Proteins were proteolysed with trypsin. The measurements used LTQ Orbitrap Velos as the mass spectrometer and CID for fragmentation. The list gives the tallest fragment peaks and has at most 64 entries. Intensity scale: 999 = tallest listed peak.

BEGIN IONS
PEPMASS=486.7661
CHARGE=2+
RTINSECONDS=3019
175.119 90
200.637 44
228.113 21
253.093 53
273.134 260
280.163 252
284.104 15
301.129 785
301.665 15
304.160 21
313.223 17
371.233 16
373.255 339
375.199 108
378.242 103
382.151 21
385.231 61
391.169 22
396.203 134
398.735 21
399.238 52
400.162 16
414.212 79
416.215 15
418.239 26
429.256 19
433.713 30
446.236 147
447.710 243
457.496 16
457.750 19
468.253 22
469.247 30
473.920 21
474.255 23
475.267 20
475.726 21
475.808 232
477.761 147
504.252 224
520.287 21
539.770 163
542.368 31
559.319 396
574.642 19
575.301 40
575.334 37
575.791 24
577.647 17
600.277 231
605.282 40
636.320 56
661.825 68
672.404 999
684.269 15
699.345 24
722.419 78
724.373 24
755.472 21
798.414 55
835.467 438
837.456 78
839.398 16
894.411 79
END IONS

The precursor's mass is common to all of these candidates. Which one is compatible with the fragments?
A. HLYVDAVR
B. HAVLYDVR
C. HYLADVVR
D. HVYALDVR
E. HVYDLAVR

Option C.

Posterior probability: 0.99
Peaks accounted for: {"175.119": "y(1) +R", "373.255": "y(3) +VV", "559.319": "y(5) +AD", "280.163": "y(5)^2", "672.404": "y(6) +L", "835.467": "y(7) +Y", "418.239": "y(7)^2", "301.129": "b(2) +HY", "414.212": "b(3) +L", "600.277": "b(5) +AD", "699.345": "b(6) +V", "798.414": "b(7) +V", "396.203": "b(3)-18", "273.134": "a(2)", "477.761": "precursor-18^2"}